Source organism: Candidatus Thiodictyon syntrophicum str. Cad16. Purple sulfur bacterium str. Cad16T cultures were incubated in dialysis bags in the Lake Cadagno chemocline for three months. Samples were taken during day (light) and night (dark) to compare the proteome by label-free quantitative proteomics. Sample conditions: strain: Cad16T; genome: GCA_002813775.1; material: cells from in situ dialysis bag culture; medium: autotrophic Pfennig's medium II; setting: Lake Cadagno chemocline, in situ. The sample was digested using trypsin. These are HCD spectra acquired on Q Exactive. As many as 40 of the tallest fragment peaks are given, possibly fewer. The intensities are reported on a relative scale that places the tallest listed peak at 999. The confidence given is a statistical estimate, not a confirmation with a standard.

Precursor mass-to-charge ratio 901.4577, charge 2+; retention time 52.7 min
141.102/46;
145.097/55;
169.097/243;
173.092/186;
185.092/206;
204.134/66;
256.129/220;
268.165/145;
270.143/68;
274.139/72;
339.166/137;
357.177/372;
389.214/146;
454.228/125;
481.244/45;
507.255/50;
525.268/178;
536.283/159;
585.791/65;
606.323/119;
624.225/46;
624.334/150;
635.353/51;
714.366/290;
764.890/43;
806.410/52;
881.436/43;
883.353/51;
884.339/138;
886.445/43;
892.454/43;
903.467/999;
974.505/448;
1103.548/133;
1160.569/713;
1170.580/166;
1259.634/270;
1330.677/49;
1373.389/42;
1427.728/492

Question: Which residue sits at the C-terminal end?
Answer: Residue: lysine (K).

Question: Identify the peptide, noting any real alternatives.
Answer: TATTPAVGEAPGNVFGQGK (firm)

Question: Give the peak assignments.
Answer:
y9 903.467
y12 1160.569
y15 1427.728
y10 974.505
b4-18 357.177
y15(2+) 714.366
y13 1259.634
PA internal 169.097
b3-18 256.129
b2 173.092
b6-18 525.268
y5 536.283
b7-18 624.334
y4 389.214
PAV internal 268.165
y11 1103.548
b5-18 454.228
b3 274.139
TPA internal 270.143
y2 204.134
a2 145.097
y8 806.410
y6 635.353
y14 1330.677
PA-28 internal 141.102
y9-17 886.445
precursor-18(2+) 892.454
y16(2+) 764.890
b10-18 881.436

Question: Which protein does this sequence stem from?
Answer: Pyruvate ferredoxin oxidoreductase (THSYN_07085, A0A2K8U567), residues 177 to 195.

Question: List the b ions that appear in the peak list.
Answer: b2 and b3.

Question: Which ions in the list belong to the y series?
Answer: y2, y4, y5, y6, y8, y9, y10, y11, y12, y13, y14, y15 and y16.

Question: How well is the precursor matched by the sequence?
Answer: The expected m/z is 901.4576, making the error +0.1 ppm.